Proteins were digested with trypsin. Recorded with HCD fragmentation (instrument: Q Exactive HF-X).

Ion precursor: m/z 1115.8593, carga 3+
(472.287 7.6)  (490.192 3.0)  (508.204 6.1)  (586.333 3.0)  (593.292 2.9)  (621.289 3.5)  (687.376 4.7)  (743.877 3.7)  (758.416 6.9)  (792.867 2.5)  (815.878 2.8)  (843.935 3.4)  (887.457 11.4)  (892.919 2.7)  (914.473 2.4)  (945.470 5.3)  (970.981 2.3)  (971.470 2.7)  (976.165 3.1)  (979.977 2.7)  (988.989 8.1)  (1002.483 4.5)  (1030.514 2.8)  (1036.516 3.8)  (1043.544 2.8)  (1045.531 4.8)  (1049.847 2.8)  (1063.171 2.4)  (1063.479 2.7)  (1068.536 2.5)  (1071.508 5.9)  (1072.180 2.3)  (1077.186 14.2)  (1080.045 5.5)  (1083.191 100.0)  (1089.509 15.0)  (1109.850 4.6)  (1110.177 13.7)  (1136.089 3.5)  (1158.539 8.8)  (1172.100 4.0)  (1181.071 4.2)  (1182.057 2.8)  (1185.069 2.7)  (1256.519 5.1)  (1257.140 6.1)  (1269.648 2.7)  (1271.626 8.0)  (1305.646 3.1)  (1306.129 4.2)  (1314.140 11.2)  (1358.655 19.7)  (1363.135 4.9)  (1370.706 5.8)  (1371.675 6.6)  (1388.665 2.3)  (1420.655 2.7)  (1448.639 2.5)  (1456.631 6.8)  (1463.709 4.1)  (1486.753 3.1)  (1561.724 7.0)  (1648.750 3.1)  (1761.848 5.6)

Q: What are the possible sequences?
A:
- TGYGEINGNAGEREISLKSLS(ph)SDEATNPISR (90%)
- TGYGEINGNAGEREISLKSLSS(ph)DEATNPISR (5%)
Too few site-determining ions to place the modification firmly.

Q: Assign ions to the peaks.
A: 472.287 [y4], 490.192 [b5-H2O], 508.204 [b5], 586.333 [y5], 593.292 [a6], 621.289 [b6], 687.376 [y6], 743.877 [y14-H3PO4++], 758.416 [y7], 792.867 [y14++], 815.878 [b16-H2O++], 843.935 [y16-H3PO4++], 887.457 [y8], 892.919 [y16++], 945.470 [b18++], 979.977 [b19-H2O++], 988.989 [b19++], 1002.483 [y9], 1036.516 [b20-H2O++], 1045.531 [b20++], 1063.171 [y29+++], 1071.508 [y10-H2O], 1080.045 [b21-H3PO4++], 1083.191 [precursor-H3PO4+++], 1089.509 [y10], 1109.850 [precursor-H2O+++], 1110.177 [precursor-NH3+++], 1136.089 [y21-H3PO4++], 1158.539 [y11-H3PO4], 1181.071 [b23-H3PO4++], 1185.069 [y21++], 1256.519 [y11], 1257.140 [y24-H3PO4++], 1271.626 [y12-H3PO4], 1306.129 [y24++], 1314.140 [y25-H3PO4++], 1358.655 [y13-H3PO4], 1363.135 [y25++], 1370.706 [y26-H3PO4++], 1388.665 [b27-H3PO4++], 1448.639 [b14], 1456.631 [y13], 1486.753 [y14-H3PO4], 1561.724 [b15], 1648.750 [b16], 1761.848 [b17]